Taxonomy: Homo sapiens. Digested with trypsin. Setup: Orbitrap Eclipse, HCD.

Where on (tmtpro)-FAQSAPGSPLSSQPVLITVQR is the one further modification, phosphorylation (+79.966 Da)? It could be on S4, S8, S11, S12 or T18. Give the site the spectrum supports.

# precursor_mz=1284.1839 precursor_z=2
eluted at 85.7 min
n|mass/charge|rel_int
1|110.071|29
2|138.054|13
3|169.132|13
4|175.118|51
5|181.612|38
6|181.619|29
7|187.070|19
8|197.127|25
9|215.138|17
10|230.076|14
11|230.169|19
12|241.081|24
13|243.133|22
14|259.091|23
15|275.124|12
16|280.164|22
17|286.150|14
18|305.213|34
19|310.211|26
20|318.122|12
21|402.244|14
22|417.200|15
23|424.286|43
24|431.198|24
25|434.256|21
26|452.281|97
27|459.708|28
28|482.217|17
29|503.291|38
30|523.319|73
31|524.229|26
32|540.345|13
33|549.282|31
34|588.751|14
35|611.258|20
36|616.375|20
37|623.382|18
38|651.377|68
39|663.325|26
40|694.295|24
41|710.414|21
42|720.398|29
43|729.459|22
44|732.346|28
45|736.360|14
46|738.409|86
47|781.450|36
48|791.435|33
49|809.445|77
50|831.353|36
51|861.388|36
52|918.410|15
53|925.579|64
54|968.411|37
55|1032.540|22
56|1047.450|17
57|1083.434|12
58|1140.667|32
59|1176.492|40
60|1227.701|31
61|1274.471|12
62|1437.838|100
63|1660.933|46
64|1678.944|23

Agreement with y11+ at 1227.701 and y13+ at 1437.838 is found for S8 but not for S11. The ion evidence from b4+ at 738.409 and b5+ at 809.445 matches a modified S8 and not a modification on S4. For y10+ at 1140.667, y11+ at 1227.701 and y13+ at 1437.838, S8 gives a match and placement on S12 gives none. S8 carries the modification: (tmtpro)-FAQSAPGS(ph)PLSSQPVLITVQR.

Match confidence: 0.99
Assignments: {"y13+": 1437.838, "b1+": 452.281, "b4+": 738.409, "b5+": 809.445, "b2+": 523.319, "b3+": 651.377, "y8+": 925.579, "y1+": 175.118, "y16-H3PO4+": 1660.933, "a1+": 424.286, "y4+": 503.291, "a5+": 781.450, "whole tag": 305.213, "b5-H2O+": 791.435, "y10+": 1140.667, "y11+": 1227.701, "b4-H2O+": 720.398, "int. PVL": 310.211, "int. PV": 197.127, "b8-H3PO4+": 1032.540, "y6+": 729.459, "y13-H2O++": 710.414, "y5+": 616.375, "a3+": 623.382, "int. IT": 215.138, "y2-NH3+": 286.150, "y3+": 402.244, "int. PV-CO": 169.132}